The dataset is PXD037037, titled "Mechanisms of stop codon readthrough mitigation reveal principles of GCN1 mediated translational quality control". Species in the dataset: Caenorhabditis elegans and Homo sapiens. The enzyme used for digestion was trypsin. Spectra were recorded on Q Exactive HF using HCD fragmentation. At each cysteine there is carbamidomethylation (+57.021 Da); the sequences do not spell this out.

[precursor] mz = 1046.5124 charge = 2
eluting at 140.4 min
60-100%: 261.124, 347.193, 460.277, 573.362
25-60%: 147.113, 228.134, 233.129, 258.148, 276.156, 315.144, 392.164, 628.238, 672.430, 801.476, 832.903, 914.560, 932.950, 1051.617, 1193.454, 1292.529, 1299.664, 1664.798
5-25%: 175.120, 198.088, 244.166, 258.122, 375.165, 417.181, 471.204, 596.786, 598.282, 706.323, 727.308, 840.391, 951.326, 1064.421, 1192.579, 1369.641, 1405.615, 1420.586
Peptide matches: {"AWGIPPTPAHFDTLDYYK": "90%"}
Molecular formula: C101H138N22O27
Calculated mass: 2091.0102 Da
Precursor mass error: +0.0 ppm
Matched intensity: 15%
Source protein: Mitochondrial Ribosomal Protein, Small (mrps-30, O61818)
Location: 139-156
Taxon: Caenorhabditis elegans
Order not shown by the fragments: A1-W2, P5-T7, P8-Y17
Peaks accounted for:
- y1, 147.113
- b2, 258.122
- b3, 315.144
- y14 2+, 832.903
- y11, 1369.641
- y14, 1664.798